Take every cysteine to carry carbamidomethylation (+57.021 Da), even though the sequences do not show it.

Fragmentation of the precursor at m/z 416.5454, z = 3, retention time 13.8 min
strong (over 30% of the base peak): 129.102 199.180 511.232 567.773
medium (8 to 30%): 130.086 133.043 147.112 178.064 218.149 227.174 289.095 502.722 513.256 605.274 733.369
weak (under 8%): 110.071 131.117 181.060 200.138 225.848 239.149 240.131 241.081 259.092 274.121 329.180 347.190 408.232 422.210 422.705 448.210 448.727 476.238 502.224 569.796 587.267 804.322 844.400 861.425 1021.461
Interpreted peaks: 147.11 is y1 +K, 218.15 is y2 +A, 347.19 is y3 +E, 605.27 is y5 +EE, 733.37 is y6 +K, 861.43 is y7 +Q, 1021.46 is y8 +C, 511.23 is y8^2+, 567.77 is y9^2+ +I, 227.17 is b2 +II, 129.10 is y1-H2O, 130.09 is y1-NH3, 200.14 is y2-H2O, 329.18 is y3-H2O, 587.27 is y5-H2O, 844.40 is y7-NH3, 422.21 is y7-H2O^2+, 422.71 is y7-NH3^2+, 502.22 is y8-H2O^2+, 502.72 is y8-NH3^2+, 199.18 is a2, 241.08 is int EE-H2O, 259.09 is int EE, 274.12 is int IC, 289.10 is int CQ, 133.04 is immonium C(cam)
Best hit: IICQKEEEAK
Chance of being right: 99%
Modified residues: only the fixed ones; Molecular formula: C52H90N14O19S; Monoisotopic mass: 1246.6227 Da; Share of listed intensity explained: 85%; Bonds covered: 8 of 9; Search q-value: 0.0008; From protein: AT-rich interactive domain-containing protein 2 (ARID2, Q68CP9); Protein's organism: Homo sapiens; Observed mass: 1246.614 Da; Order not fixed by the main ion series: none

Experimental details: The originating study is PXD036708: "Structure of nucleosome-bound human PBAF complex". The biological source of the sample is Homo sapiens. Structural study of the recombinant 13-subunit human PBAF chromatin remodeling complex bound to an in vitro acetylated nucleosome in the ADP-BeF3 state. Cross-linking mass spectrometry of the PBAF-nucleosome complex supported cryo-EM model building; the three runs are repeat injections of one cross-linked sample. Conditions of this sample: strain: Expi293F; material: purified recombinant PBAF complex bound to acetylated nucleosome; treatment: DSS cross-linking with ADP-BeF3. Protein cleavage by trypsin. The peptide ions were fragmented by HCD; the mass spectrometer was Q Exactive.